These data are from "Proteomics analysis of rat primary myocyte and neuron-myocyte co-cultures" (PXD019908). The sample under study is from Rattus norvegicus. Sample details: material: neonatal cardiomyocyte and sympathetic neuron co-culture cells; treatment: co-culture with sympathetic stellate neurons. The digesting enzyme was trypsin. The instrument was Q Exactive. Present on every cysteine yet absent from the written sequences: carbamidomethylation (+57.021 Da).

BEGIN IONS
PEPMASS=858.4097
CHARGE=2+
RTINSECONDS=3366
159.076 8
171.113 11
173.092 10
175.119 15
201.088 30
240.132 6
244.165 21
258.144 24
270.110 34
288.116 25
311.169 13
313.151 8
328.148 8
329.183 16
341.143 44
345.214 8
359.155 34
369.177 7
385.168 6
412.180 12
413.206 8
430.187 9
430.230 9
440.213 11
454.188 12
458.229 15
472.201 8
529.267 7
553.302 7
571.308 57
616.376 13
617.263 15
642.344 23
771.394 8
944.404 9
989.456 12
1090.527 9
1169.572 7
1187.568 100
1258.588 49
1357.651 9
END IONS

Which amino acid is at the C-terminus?
Lysine, i.e. K.

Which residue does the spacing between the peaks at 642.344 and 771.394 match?
The residue mass of glutamate (E) is 129.043, which matches the gap of 129.050.

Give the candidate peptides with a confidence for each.
  AESAVAPTSMEAPETPK | 0.99

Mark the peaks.
244.17 [y2+] | 345.21 [y3+] | 571.31 [y5+] | 642.34 [y6+] | 771.39 [y7+] | 989.46 [y9+] | 1090.53 [y10+] | 1187.57 [y11+] | 1258.59 [y12+] | 1357.65 [y13+] | 201.09 [b2+] | 288.12 [b3+] | 359.16 [b4+] | 458.23 [b5+] | 529.27 [b6+] | 553.30 [y5-H2O+] | 1169.57 [y11-H2O+] | 270.11 [b3-H2O+] | 341.14 [b4-H2O+] | 440.21 [b5-H2O+] | 173.09 [a2+] | 430.23 [a5+] | 159.08 [int(SA)] | 171.11 [int(AV)] | 240.13 [int(SAV-H2O)] | 258.14 [int(SAV)] | 328.15 [int(PET)] | 329.18 [int(SAVA)] | 617.26 [int(PTSMEA)]

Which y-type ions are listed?
y2, y3, y5, y6, y7, y9, y10, y11, y12 and y13.

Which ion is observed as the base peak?
The peak at m/z 1187.568 comes from y11+, that is, the last 11 residues (PTSMEAPETPK), charge 1+.

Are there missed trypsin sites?
No site was missed.

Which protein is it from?
Myosin-binding protein C, cardiac-type (Mybpc3, P56741), residues 103 to 119.